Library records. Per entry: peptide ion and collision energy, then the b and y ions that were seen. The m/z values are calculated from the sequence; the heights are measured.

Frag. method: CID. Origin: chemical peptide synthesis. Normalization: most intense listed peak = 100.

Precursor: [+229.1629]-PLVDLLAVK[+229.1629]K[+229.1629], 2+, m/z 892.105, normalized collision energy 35
376.28; 83 [y1+]
440.31; 24 [b2+]
508.87; 3 [y5++]
539.38; 23 [b3+]
565.41; 29 [y6++]
622.92; 4 [y7++]
654.40; 100 [b4+]
672.45; 2 [y8++]
704.47; 21 [b9++]
729.00; 2 [y9++]
733.53; 47 [y2+]
767.49; 36 [b5+]
832.60; 33 [y3+]
880.57; 21 [b6+]
903.64; 46 [y4+]
951.61; 36 [b7+]
1016.72; 30 [y5+]
1050.68; 26 [b8+]
1129.81; 73 [y6+]
1244.83; 38 [y7+]
1343.90; 14 [y8+]
1407.93; 41 [b9+]
1456.99; 3 [y9+]

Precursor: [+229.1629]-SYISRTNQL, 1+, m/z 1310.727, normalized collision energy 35
480.27; 36 [b2+]
593.35; 58 [b3+]
631.35; 7 [y5+]
680.38; 32 [b4+]
718.38; 13 [y6+]
831.47; 7 [y7+]
836.48; 51 [b5+]
937.53; 20 [b6+]
994.53; 23 [y8+]
1051.57; 53 [b7+]
1179.63; 100 [b8+]

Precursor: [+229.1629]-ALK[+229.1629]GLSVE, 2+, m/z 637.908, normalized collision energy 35
247.13; 1 [y2+]
301.21; 7 [b1+]
414.29; 5 [b2+]
414.79; 16 [b4++]
471.33; 47 [b5++]
514.85; 100 [b6++]
564.38; 63 [b7++]
771.55; 2 [b3+]
828.57; 2 [b4+]
861.52; 9 [y6+]
941.65; 3 [b5+]
974.61; 11 [y7+]
1028.69; 2 [b6+]

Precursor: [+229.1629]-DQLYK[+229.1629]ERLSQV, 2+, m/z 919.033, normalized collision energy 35
345.20; 17 [b1+]
473.26; 15 [b2+]
553.83; 2 [b5++]
586.34; 14 [b3+]
602.36; 13 [y5+]
618.36; 3 [b6++]
626.37; 3 [y8++]
682.91; 2 [y9++]
696.41; 12 [b7++]
731.40; 7 [y6+]
746.94; 100 [y10++]
749.40; 5 [b4+]
752.95; 6 [b8++]
796.46; 6 [b9++]
860.49; 37 [b10++]
1088.66; 8 [y7+]
1106.66; 5 [b5+]
1235.70; 11 [b6+]
1251.73; 10 [y8+]
1364.81; 5 [y9+]
1492.87; 11 [y10+]

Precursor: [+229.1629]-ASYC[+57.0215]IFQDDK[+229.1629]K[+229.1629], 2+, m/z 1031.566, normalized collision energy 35
301.21; 2 [b1+]
376.28; 5 [y1+]
388.24; 3 [b2+]
551.30; 4 [b3+]
619.86; 8 [y6++]
676.40; 2 [y7++]
711.33; 16 [b4+]
733.53; 100 [y2+]
756.42; 3 [y8++]
824.42; 13 [b5+]
837.95; 3 [y9++]
843.93; 5 [b10++]
848.56; 48 [y3+]
881.47; 11 [y10++]
963.59; 11 [y4+]
971.49; 13 [b6+]
1091.65; 7 [y5+]
1099.54; 8 [b7+]
1214.57; 46 [b8+]
1238.71; 19 [y6+]
1329.60; 90 [b9+]
1351.80; 6 [y7+]
1511.83; 8 [y8+]
1674.89; 7 [y9+]
1686.86; 3 [b10+]
1761.92; 6 [y10+]

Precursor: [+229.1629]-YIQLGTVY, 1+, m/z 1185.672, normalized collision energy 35
393.23; 13 [b1+]
506.32; 19 [b2+]
634.38; 48 [b3+]
747.46; 42 [b4+]
804.48; 30 [b5+]
905.53; 79 [b6+]
1004.60; 100 [b7+]

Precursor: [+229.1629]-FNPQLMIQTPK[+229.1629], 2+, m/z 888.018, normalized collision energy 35
376.28; 52 [y1+]
377.24; 23 [b1+]
473.33; 100 [y2+]
491.28; 51 [b2+]
530.33; 5 [y7++]
574.38; 31 [y3+]
588.33; 4 [b3+]
594.35; 1 [y8++]
642.88; 7 [y9++]
699.90; 24 [y10++]
702.43; 33 [y4+]
716.39; 26 [b4+]
815.52; 41 [y5+]
829.48; 49 [b5+]
946.56; 34 [y6+]
960.52; 44 [b6+]
1059.64; 19 [y7+]
1073.60; 44 [b7+]
1187.70; 7 [y8+]
1201.66; 39 [b8+]
1284.75; 69 [y9+]
1302.71; 51 [b9+]
1398.80; 32 [y10+]
1399.76; 24 [b10+]

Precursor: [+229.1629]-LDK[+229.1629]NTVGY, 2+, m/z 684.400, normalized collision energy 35
343.25; 9 [b1+]
455.76; 3 [y6++]
458.28; 42 [b2+]
465.29; 13 [b4++]
513.28; 3 [y7++]
515.82; 58 [b5++]
553.26; 3 [y5+]
565.35; 84 [b6++]
593.86; 100 [b7++]
815.54; 2 [b3+]
910.52; 41 [y6+]
929.58; 2 [b4+]
1025.55; 12 [y7+]
1030.63; 2 [b5+]

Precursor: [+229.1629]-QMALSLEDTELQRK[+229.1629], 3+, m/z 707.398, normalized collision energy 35
330.72; 6 [y3++]
358.23; 10 [b1+]
376.28; 18 [y1+]
387.26; 16 [y4++]
451.78; 2 [y5++]
489.27; 10 [b2+]
502.31; 100 [y6++]
532.38; 2 [y2+]
560.31; 33 [b3+]
624.34; 4 [y8++]
660.44; 4 [y3+]
673.39; 24 [b4+]
680.89; 18 [y9++]
724.40; 8 [y10++]
760.42; 10 [b5+]
773.52; 6 [y4+]
780.94; 16 [y11++]
816.46; 18 [y12++]
872.96; 12 [b13++]
873.51; 16 [b6+]
881.98; 29 [y13++]
902.56; 4 [y5+]
1002.55; 10 [b7+]
1003.61; 8 [y6+]
1117.58; 25 [b8+]
1118.64; 16 [y7+]
1347.67; 4 [b10+]

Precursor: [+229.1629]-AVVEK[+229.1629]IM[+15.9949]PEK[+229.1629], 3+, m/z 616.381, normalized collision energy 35
301.21; 28 [b1+]
301.69; 4 [y3++]
375.21; 2 [y4++]
376.28; 16 [y1+]
400.28; 15 [b2+]
493.33; 49 [b5++]
499.34; 12 [b3+]
505.32; 3 [y2+]
549.87; 100 [b6++]
602.37; 91 [y3+]
623.39; 19 [b7++]
628.39; 20 [b4+]
671.91; 2 [b8++]
674.90; 26 [y7++]
724.43; 19 [y8++]
736.43; 11 [b9++]
749.41; 17 [y4+]
773.97; 41 [y9++]
862.49; 4 [y5+]
985.64; 2 [b5+]
1098.73; 2 [b6+]
1245.76; 1 [b7+]